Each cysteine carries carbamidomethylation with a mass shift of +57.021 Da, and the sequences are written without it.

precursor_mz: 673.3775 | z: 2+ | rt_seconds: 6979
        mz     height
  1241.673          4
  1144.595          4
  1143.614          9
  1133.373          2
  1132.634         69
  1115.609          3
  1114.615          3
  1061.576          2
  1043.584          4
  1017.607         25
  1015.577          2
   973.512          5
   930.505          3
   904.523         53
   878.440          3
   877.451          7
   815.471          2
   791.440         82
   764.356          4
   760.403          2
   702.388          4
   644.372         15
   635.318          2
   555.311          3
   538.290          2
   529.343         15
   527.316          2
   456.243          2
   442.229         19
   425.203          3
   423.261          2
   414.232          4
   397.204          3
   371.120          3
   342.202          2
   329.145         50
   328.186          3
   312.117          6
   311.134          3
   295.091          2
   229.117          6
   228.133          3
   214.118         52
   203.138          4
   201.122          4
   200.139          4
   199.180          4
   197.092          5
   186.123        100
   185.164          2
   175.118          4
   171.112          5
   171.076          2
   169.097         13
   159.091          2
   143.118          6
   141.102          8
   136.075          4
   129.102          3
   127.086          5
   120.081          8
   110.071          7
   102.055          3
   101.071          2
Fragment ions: 203.138 [y2 +LA], 529.343 [y5 +RLG], 644.372 [y6 +D], 791.440 [y7 +F], 904.523 [y8 +I], 1017.607 [y9 +L], 1132.634 [y10 +D], 214.118 [b2 +NV], 329.145 [b3 +D], 442.229 [b4 +L], 555.311 [b5 +I], 973.512 [b8 +FDR], 1143.614 [b10 +LG], 1114.615 [y10-H2O], 1115.609 [y10-NH3], 197.092 [b2-NH3], 311.134 [b3-H2O], 312.117 [b3-NH3], 425.203 [b4-NH3], 538.290 [b5-NH3], 186.123 [a2], 414.232 [a4], 527.316 [a5], 143.118 [int LG-CO], 171.112 [int LG], 201.122 [int DL-CO], 229.117 [int DL], 328.186 [int VDL], 342.202 [int DLI], 120.081 [immonium F]
Sequences that fit:
- NVDLIFDRLGLA (prob. 99%)
PTMs: none; Calculated monoisotopic mass: 1344.7402 Da; Mass error: +0.2 ppm; Bonds covered: 8 of 11; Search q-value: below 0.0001; Protein: Adenylosuccinate lyase (BATR1942_00745, A0ABM5LTJ1); Order taken from the database: N1-V2, L9-G10, L11-A12

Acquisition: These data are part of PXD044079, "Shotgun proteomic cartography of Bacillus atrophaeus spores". Material from Bacillus atrophaeus ATCC 9372 was analysed. Recorded for this sample: strain: ATCC 9372; material: spores; extract: SDS-PAGE single band, trypsin digest. Proteins were subjected to digestion with trypsin. Measurements were performed with Q Exactive HF as the instrument.